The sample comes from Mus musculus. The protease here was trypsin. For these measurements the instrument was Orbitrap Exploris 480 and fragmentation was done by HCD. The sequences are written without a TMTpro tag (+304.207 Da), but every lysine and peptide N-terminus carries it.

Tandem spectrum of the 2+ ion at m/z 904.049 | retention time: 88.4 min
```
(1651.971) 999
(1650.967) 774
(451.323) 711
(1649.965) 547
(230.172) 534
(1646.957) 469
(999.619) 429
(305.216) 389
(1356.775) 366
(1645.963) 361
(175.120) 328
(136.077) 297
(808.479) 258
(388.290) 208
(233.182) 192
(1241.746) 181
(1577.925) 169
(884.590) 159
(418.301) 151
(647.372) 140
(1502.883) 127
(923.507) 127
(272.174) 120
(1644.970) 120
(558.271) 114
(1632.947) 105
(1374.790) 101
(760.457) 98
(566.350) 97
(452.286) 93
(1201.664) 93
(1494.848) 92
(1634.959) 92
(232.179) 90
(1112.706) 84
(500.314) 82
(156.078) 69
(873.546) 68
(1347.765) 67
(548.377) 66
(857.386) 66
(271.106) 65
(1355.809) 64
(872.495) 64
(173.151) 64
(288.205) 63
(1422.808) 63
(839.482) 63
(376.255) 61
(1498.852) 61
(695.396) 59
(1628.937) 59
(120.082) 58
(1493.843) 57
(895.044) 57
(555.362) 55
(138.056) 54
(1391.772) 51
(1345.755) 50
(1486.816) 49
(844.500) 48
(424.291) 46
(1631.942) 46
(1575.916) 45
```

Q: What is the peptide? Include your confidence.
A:
- FKDLEDK (high)

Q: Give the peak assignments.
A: imm. F at 120.08, cleaved tag at 305.22, a1 at 424.29, y1 at 451.32, b1 at 452.29, y2 at 566.35, y3 at 695.40, y4 at 808.48, b2 at 884.59, p-H2O++ at 895.04, y5 at 923.51, b3 at 999.62, b4 at 1112.71, b5 at 1241.75, y6 at 1355.81, b6 at 1356.78

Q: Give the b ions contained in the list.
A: b1, b2, b3, b4, b5 and b6.

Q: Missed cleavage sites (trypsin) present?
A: The number of missed sites is 1: after K2.

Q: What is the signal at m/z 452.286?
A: m/z 452.286 = b1; the first residue (F), charge 1+.

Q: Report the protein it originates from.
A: Ubiquitin carboxyl-terminal hydrolase 14 (Usp14, Q9JMA1), residues 374 to 380.